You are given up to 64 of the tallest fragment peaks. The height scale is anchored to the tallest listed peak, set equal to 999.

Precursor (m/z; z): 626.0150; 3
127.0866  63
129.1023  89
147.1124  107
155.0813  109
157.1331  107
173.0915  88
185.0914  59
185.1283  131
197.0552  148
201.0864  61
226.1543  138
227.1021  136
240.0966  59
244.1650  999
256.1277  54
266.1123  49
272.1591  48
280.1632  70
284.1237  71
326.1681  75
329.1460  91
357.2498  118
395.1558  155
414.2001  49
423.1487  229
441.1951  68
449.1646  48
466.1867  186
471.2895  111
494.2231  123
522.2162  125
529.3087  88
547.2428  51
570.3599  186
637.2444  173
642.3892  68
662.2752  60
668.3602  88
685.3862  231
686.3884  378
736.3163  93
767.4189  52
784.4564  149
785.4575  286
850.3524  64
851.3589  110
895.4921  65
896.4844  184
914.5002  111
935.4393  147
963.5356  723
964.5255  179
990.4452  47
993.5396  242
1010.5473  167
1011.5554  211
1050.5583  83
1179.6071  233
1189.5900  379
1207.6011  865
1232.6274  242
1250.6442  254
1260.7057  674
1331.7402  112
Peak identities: y5 (529.31); y6 (642.39); y9 (963.54); y12 (1260.71); y13 (1331.74); y15^2+ (767.42); b2 (185.13); b3 (272.16); b11 (1010.55); b10-H2O (895.49); a2 (157.13); a3 (244.17); int. APS (256.13); b11 iso1 (1011.56)
Possible sequences: {"IASATTAPSIPSHLSPGLR": "99%"}
Chemical formula: C82H138N24O26
Calculated monoisotopic mass: 1875.0214 Da
Precursor mass error: +0.9 ppm
Residues the ladder does not order: I1-A2, P8-I10, S12-H13, S15-R19

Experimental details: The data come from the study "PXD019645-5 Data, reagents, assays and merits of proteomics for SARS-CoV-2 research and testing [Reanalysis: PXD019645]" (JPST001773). Proteins were subjected to digestion with trypsin. Instrument: Orbitrap Fusion Lumos.